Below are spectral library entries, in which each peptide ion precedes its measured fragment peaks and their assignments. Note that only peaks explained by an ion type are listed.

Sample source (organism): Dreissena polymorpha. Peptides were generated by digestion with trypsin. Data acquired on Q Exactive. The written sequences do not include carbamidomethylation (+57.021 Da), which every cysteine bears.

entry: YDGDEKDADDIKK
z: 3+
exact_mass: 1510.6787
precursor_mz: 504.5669
mass | RA | annotation
----- | ----- | -----
129.102 | 90 | y1-H2O
130.086 | 18 | y1-NH3
136.076 | 100 | imm Y
147.113 | 20 | y1
173.055 | 3 | internal DG
251.102 | 11 | a2
257.196 | 3 | y2-H2O
275.208 | 9 | y2
279.097 | 3 | b2
288.082 | 3 | internal DGD
388.293 | 4 | y3
417.127 | 3 | internal DGDE
674.818 | 2 | y12^2
689.379 | 2 | y6
804.409 | 9 | y7
$$$$
Estimated confidence: confident

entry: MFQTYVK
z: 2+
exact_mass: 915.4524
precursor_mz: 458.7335
mass | RA | annotation
----- | ----- | -----
72.081 | 54 | imm V
74.061 | 13 | imm T
84.045 | 16 | imm Q-NH3
84.081 | 31 | imm K-NH3
101.071 | 16 | imm Q
104.053 | 100 | imm M
120.081 | 43 | imm F
129.102 | 47 | y1-H2O
130.086 | 27 | y1-NH3
136.076 | 30 | imm Y
147.113 | 42 | y1
212.103 | 10 | internal QT-H2O
230.113 | 10 | internal QT
237.122 | 6 | internal TY-CO
246.181 | 20 | y2
251.121 | 69 | a2
265.118 | 15 | internal TY
276.134 | 14 | internal FQ
279.116 | 3 | b2
359.170 | 9 | internal FQT-H2O
375.165 | 7 | internal QTY-H2O
377.182 | 7 | internal FQT
393.176 | 7 | internal QTY
409.243 | 12 | y3
510.293 | 19 | y4
620.343 | 11 | y5-H2O
621.324 | 20 | y5-NH3
638.351 | 16 | y5
785.423 | 22 | y6
$$$$
Estimated confidence: confident

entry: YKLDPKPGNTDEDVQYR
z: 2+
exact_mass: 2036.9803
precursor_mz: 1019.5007
mass | RA | annotation
----- | ----- | -----
175.120 | 17 | y1
213.088 | 4 | internal DP
226.155 | 42 | internal PK
292.166 | 12 | b2
341.181 | 5 | internal DPK
405.248 | 4 | b3
520.277 | 56 | b4
565.310 | 23 | y4
647.292 | 34 | y11^2
745.426 | 12 | b6
759.863 | 50 | y13^2
809.387 | 18 | y6
1293.571 | 100 | y11
1518.717 | 73 | y13
$$$$
Estimated confidence: confident